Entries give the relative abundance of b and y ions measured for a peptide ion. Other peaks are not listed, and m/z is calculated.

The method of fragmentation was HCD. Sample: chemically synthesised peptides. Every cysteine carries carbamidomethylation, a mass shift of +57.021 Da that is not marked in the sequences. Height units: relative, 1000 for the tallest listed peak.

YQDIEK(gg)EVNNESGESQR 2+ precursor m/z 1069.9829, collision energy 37
407.156 -- 1000 "b3"
1020.434 -- 840 "y9"
1119.503 -- 800 "y10"
1248.545 -- 690 "y11"
663.306 -- 510 "y6"
292.129 -- 490 "b2"
906.391 -- 390 "y8"
390.210 -- 340 "y3"
1490.683 -- 330 "y12"
576.274 -- 220 "y5"
792.348 -- 220 "y7"
1619.726 -- 210 "y13"
175.119 -- 200 "y1"
1620.714 -- 90 "b13"
303.178 -- 80 "y2"
519.252 -- 60 "y4"
520.240 -- 50 "b4"
1732.810 -- 50 "y14"
1847.837 -- 50 "y15"
649.283 -- 40 "b5"

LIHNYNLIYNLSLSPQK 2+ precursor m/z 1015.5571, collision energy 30
372.224 -- 1000 "y3"
902.473 -- 780 "y15^2"
364.234 -- 660 "b3"
1049.563 -- 520 "y9"
459.256 -- 420 "y4"
868.468 -- 360 "b7"
659.372 -- 340 "y6"
755.383 -- 260 "b6"
981.552 -- 260 "b8"
478.277 -- 240 "b4"
1162.647 -- 240 "y10"
641.341 -- 210 "b5"
1389.774 -- 210 "y12"
886.499 -- 200 "y8"
1552.837 -- 200 "y13"
1666.880 -- 180 "y14"
1275.731 -- 170 "y11"
572.340 -- 120 "y5"
1371.742 -- 120 "b11"
772.456 -- 110 "y7"
275.171 -- 60 "y2"
1258.658 -- 50 "b10"
959.015 -- 40 "y16^2"
1144.615 -- 40 "b9"

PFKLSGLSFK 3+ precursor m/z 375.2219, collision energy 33
381.213 -- 1000 "y3"
147.113 -- 800 "y1"
751.435 -- 630 "y7"
294.181 -- 620 "y2"
638.351 -- 550 "y6"
551.319 -- 370 "y5"
245.128 -- 250 "b2"
440.269 -- 180 "y8^2"
373.223 -- 170 "b3"
494.297 -- 170 "y4"
630.361 -- 90 "b6"
486.307 -- 80 "b4"
879.530 -- 60 "y8"
372.226 -- 50 "b7^2"
513.803 -- 40 "y9^2"
743.445 -- 40 "b7"
830.477 -- 30 "b8"
191.110 -- 20 "y3^2"
243.657 -- 20 "b4^2"
247.652 -- 20 "y4^2"
315.684 -- 20 "b6^2"
415.742 -- 20 "b8^2"
573.340 -- 20 "b5"
287.173 -- 10 "b5^2"

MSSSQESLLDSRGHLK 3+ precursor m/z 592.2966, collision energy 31
822.421 -- 1000 "y15^2"
778.905 -- 790 "y14^2"
735.389 -- 330 "y13^2"
627.844 -- 240 "y11^2"
219.080 -- 190 "b2"
925.521 -- 180 "y8"
147.113 -- 170 "y1"
563.322 -- 170 "y10^2"
691.873 -- 160 "y12^2"
349.209 -- 150 "y6^2"
812.437 -- 150 "y7"
697.410 -- 140 "y6"
260.197 -- 120 "y2"
1125.637 -- 110 "y10"
1038.605 -- 80 "y9"
1254.680 -- 40 "y11"
519.806 -- 30 "y9^2"
814.888 -- 30 "b15^2"

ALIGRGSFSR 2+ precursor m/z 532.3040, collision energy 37
185.128 -- 1000 "b2"
175.119 -- 936 "y1"
553.273 -- 787 "y5"
889.489 -- 277 "b9"
440.243 -- 255 "y8^2"
802.457 -- 213 "b8"
383.701 -- 128 "y7^2"
655.389 -- 128 "b7"
496.251 -- 106 "y4"
496.785 -- 106 "y9^2"
262.151 -- 85 "y2"
355.191 -- 64 "y6^2"
409.219 -- 64 "y3"
766.395 -- 64 "y7"
298.213 -- 43 "b3"
355.234 -- 43 "b4"
879.480 -- 43 "y8"
568.357 -- 21 "b6"

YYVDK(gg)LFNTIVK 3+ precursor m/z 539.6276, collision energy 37
721.424 -- 1000 "y6"
834.508 -- 580 "y7"
147.113 -- 530 "y1"
327.134 -- 520 "b2"
246.181 -- 450 "y2"
574.356 -- 450 "y5"
460.313 -- 210 "y4"
1191.673 -- 130 "y9"
359.265 -- 110 "y3"
596.340 -- 100 "y9^2"
783.367 -- 100 "b5"
1076.646 -- 100 "y8"
538.827 -- 80 "y8^2"

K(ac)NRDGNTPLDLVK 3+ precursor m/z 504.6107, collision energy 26
684.429 -- 1000 "y6"
342.718 -- 420 "y6^2"
727.348 -- 360 "b6"
364.178 -- 280 "b6^2"
414.702 -- 280 "b7^2"
828.396 -- 170 "b7"
587.376 -- 130 "y5"
147.113 -- 100 "y1"
474.292 -- 90 "y4"
393.242 -- 80 "y7^2"
613.305 -- 70 "b5"
785.477 -- 70 "y7"
359.265 -- 60 "y3"
671.360 -- 60 "y12^2"
577.283 -- 50 "b10^2"
556.284 -- 40 "b4"
614.338 -- 40 "y11^2"
246.181 -- 30 "y2"
278.646 -- 30 "b4^2"
307.156 -- 30 "b5^2"

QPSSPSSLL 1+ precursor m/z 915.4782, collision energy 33
516.303 -- 1000 "y5"
226.119 -- 200 "b2"
784.384 -- 190 "b8"
400.183 -- 130 "b4"
313.151 -- 120 "b3"
603.335 -- 100 "y6"
787.420 -- 100 "y8"

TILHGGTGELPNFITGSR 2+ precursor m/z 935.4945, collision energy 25
771.887 -- 1000 "y15^2"
828.429 -- 667 "y16^2"
1405.707 -- 500 "y14"
891.468 -- 333 "y8"
979.521 -- 333 "b10"
465.282 -- 167 "b4"

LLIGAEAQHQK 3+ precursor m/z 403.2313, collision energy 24
491.259 -- 1000 "y9^2"
434.717 -- 510 "y8^2"
868.427 -- 260 "y8"
227.175 -- 240 "b2"
547.801 -- 170 "y10^2"
611.326 -- 110 "y5"
406.206 -- 100 "y7^2"
740.369 -- 80 "y6"
811.406 -- 60 "y7"
412.230 -- 50 "y3"
147.113 -- 40 "y1"
275.171 -- 40 "y2"
370.688 -- 30 "y6^2"
540.289 -- 30 "y4"

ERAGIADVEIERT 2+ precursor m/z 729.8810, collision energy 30
665.360 -- 1000 "y12^2"
713.358 -- 930 "b7"
746.404 -- 890 "y6"
670.352 -- 640 "b12^2"
941.469 -- 400 "b9"
518.293 -- 330 "y4"
1173.611 -- 290 "y11"
932.468 -- 260 "y8"
1183.595 -- 220 "b11"
286.151 -- 190 "b2"
276.167 -- 180 "y2"
861.431 -- 140 "y7"
1054.553 -- 140 "b10"
1102.574 -- 120 "y10"
120.066 -- 110 "y1"
647.336 -- 110 "y5"
527.294 -- 100 "b5"
405.209 -- 70 "y3"